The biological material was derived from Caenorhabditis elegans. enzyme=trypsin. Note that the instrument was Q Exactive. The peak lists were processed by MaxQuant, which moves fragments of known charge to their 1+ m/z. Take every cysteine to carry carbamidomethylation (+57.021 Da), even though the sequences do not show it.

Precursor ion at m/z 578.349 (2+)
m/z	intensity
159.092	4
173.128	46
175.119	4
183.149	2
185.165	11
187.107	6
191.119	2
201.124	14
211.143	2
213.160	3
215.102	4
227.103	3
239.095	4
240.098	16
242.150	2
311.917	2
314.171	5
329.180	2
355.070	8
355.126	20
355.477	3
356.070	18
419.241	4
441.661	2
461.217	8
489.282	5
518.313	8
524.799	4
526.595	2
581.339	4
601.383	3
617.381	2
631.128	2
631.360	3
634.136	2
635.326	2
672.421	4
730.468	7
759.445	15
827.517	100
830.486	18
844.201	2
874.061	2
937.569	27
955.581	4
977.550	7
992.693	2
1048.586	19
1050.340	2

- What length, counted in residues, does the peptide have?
  Its length is 10 residues.

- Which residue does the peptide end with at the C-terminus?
  R = arginine.

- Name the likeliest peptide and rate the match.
  SLQPLVVMLR (99%)

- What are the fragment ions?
  173.128 [a2+] | 175.119 [y1+] | 183.149 [internal-PL-CO] | 185.165 [internal-LV-CO] | 201.124 [b2+] | 211.143 [internal-PL] | 213.160 [internal-LV] | 242.150 [internal-LQ] | 329.180 [b3+] | 419.241 [y3+] | 518.313 [y4+] | 617.381 [y5+] | 730.468 [y6+] | 827.517 [y7+] | 955.581 [y8+]